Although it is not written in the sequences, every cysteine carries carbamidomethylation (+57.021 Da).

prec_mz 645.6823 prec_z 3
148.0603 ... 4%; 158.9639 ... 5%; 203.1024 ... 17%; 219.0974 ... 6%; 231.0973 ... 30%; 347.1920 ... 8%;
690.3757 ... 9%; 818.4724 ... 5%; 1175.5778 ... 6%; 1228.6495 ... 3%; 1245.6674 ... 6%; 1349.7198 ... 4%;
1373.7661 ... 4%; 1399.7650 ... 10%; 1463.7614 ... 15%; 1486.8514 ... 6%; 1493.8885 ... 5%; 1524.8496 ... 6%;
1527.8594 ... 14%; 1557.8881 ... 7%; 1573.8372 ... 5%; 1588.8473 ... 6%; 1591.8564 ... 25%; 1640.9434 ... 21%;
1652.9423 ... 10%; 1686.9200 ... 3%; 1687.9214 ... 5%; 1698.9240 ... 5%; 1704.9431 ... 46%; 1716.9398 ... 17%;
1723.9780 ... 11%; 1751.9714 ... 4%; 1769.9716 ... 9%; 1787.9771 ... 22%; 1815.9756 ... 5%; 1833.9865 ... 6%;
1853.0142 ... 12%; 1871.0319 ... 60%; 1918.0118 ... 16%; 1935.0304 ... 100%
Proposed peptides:
- TEIKNKM(+15.99)QQKSQKKAE - 99%
Mods: oxidation on M7
Formula: C80H143N25O28S
Precursor mass error: -0.2 ppm
Intensity explained: 77%
Cleavages seen: 10 of 15
Organism: Homo sapiens
Measured neutral mass: 1934.025 Da
Order not shown by the fragments: K6-Q9, S11-K13
Assignments: precursor (1935.0304), y14 (1704.9431), b2 (231.0973), y13 (1591.8564), b15 (1787.9771), y14-CH4SO (1640.9434), a2 (203.1024), b14 (1716.9398), y12 (1463.7614), y13-CH4SO (1527.8594), b15-CH4SO (1723.9780), y12-CH4SO (1399.7650), b14-CH4SO (1652.9423), b15-H2O (1769.9716), y6 (690.3757), y3 (347.1920), b10 (1245.6674), y2 (219.0974), b13-CH4SO (1524.8496), y15 (1833.9865), b13 (1588.8473), b14-H2O (1698.9240), y15-H2O (1815.9756), y13-H2O (1573.8372), y7 (818.4724), y14-NH3 (1687.9214), y1 (148.0603), y11 (1349.7198), y14-H2O (1686.9200)

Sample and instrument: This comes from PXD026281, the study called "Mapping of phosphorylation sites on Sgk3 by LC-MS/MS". Sample from Homo sapiens. Sample details: strain: HEK 293T cells (expression host); material: purified recombinant Sgk3 protein; extract: GluC digest. Digested with Glu-C. The measurements were made on Q Exactive. The peak lists were processed by MaxQuant, which moves fragments of known charge to their 1+ m/z.